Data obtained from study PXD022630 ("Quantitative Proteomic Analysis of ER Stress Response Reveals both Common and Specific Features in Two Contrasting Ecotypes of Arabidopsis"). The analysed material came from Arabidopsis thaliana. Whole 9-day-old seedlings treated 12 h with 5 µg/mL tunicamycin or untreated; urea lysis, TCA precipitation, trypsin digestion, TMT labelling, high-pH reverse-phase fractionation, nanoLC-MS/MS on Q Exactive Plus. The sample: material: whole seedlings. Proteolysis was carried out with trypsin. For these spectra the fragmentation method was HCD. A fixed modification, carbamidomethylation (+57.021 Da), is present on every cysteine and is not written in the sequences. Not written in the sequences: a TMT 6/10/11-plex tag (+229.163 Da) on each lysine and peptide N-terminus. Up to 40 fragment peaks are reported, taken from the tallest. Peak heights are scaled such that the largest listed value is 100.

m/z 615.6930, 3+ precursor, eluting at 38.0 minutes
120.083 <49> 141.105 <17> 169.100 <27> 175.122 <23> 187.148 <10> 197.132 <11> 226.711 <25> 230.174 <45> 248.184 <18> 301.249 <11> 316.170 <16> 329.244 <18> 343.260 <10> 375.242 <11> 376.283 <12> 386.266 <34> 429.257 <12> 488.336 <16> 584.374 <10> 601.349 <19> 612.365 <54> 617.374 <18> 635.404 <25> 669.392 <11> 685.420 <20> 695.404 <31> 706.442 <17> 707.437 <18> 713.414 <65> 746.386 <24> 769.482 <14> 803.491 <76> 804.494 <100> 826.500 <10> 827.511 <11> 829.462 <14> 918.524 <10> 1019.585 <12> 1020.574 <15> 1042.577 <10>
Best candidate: VGPETITDPAFLVTR
Estimated confidence: confident, 99%
Formula: C81[13C]4H138N19[15N]O25 | Error: +17.6 ppm | Share of listed intensity explained: 67% | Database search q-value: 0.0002 | Observed mass: 1844.057 Da | Residues whose order the peaks leave open: P3-E4, V13-T14
Identified fragments: 803.491: y7, 713.414: b5, 612.365: b4, 120.083: immonium F, 230.174: intact tag, 386.266: b2, 695.404: b5-H2O, 169.100: internal-PA, 635.404: y5, 175.122: y1, 685.420: a5, 329.244: b1, 141.105: internal-PA-CO, 706.442: y6, 316.170: internal-PAF, 488.336: y4, 1020.574: y9 M+1, 429.257: internal-PAFL, 1019.585: y9, 375.242: y3, 301.249: a1, 918.524: y8, 826.500: b6, 1042.577: b8, 584.374: a4